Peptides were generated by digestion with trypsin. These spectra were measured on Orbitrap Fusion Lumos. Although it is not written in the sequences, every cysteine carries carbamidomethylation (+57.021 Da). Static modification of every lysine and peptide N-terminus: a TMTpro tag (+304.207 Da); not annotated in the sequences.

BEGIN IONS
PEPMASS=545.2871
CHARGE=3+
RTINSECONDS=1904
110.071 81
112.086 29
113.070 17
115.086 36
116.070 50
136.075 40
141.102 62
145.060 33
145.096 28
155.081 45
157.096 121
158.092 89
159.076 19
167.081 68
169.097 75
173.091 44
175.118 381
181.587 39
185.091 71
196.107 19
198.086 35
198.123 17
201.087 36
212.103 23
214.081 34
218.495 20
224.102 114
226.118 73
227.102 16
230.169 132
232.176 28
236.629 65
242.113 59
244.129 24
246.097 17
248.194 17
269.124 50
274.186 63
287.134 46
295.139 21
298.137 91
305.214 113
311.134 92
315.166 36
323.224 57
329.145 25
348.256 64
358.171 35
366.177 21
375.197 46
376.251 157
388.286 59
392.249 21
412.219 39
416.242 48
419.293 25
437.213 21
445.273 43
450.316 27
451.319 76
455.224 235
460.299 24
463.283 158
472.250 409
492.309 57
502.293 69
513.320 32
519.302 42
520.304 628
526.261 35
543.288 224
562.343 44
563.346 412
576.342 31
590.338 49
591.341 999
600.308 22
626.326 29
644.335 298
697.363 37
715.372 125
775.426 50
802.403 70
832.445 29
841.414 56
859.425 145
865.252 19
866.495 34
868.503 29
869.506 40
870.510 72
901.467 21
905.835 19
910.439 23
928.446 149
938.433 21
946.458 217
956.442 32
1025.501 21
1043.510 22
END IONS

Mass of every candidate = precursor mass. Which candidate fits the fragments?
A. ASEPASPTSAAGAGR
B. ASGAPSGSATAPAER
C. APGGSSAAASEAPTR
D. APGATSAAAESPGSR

Candidate B.

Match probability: 99%
Fragment matches: 112.086 -> immonium R-NH3, 141.102 -> internal AP-CO, 145.060 -> internal SG, 145.096 -> internal AT-CO, 155.081 -> internal AT-H2O, 157.096 -> internal PS-CO, 158.092 -> y1-NH3, 159.076 -> internal SA, 167.081 -> internal PS-H2O, 169.097 -> internal AP, 173.091 -> internal AT, 175.118 -> y1, 185.091 -> internal PS, 201.087 -> internal AE, 224.102 -> internal PSG-H2O, 226.118 -> internal GAP, 236.629 -> y4++, 242.113 -> internal PSG, 244.129 -> internal ATA, 287.134 -> y2-NH3, 298.137 -> internal PAE, 305.214 -> whole tag, 329.145 -> internal PSGS, 348.256 -> a1, 358.171 -> y3-NH3, 375.197 -> y3, 376.251 -> b1, 445.273 -> b2-H2O, 455.224 -> y4-NH3, 463.283 -> b2, 472.250 -> y4, 492.309 -> a3, 502.293 -> b3-H2O, 520.304 -> b3, 526.261 -> y5-NH3, 543.288 -> y5, 563.346 -> a4, 591.341 -> b4, 626.326 -> y6-H2O, 644.335 -> y6, 697.363 -> y7-H2O, 715.372 -> y7, 775.426 -> b6, 802.403 -> y8, 832.445 -> b7, 841.414 -> y9-H2O, 859.425 -> y9, 901.467 -> b8-H2O, 928.446 -> y10-H2O, 946.458 -> y10, 1025.501 -> y11-H2O, 1043.510 -> y11